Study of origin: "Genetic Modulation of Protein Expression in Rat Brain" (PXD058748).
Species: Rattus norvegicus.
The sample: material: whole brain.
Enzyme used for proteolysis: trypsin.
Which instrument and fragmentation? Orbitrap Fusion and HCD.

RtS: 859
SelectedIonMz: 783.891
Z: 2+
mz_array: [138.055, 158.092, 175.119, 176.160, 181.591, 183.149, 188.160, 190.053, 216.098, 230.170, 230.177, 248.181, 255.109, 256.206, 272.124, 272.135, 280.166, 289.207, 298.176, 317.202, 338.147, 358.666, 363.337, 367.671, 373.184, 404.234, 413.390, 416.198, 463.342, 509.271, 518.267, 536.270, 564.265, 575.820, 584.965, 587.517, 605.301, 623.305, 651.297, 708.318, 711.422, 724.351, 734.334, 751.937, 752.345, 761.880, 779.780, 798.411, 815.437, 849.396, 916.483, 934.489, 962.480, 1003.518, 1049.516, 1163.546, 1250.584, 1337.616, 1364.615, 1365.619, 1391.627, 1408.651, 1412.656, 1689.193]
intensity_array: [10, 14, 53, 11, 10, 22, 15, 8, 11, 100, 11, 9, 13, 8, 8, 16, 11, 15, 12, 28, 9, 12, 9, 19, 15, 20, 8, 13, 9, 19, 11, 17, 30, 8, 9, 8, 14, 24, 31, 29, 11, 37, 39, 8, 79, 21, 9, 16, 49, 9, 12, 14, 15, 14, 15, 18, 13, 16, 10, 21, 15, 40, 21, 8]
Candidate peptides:
* [TMT6plex]-SSC[Carbamidomethyl]STPLSQTNR (prob. 0.99)
Mods: a TMT 6/10/11-plex tag on the N-terminus and carbamidomethylation on C3; Molecular formula: C59[13C]4H108N19[15N]O24S; Calculated mass: 1565.7671 Da; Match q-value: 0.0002; Protein: Eukaryotic translation initiation factor 4E nuclear import factor 1 (Eif4enif1, A0A8I6A9M0); Protein positions: 784-795; Protein's organism: Rattus norvegicus; Neutral mass: 1565.767 Da; Stretches of unproven order: Q9-N11
Ion assignments:
mz,ion
158.092,y1-NH3
175.119,y1
216.098,SQ internal
230.170,intact tag
272.135,y2-NH3
280.166,PLS-H2O internal
289.207,a1
298.176,PLS internal
317.202,b1
373.184,y3-NH3
404.234,b2
518.267,y4
536.270,a3
564.265,b3
605.301,y5
623.305,a4
651.297,b4
724.351,a5
734.334,b5-H2O
752.345,b5
798.411,y7-NH3
815.437,y7
849.396,b6
916.483,y8
934.489,a7
962.480,b7
1003.518,y9
1049.516,b8
1163.546,y10
1250.584,y11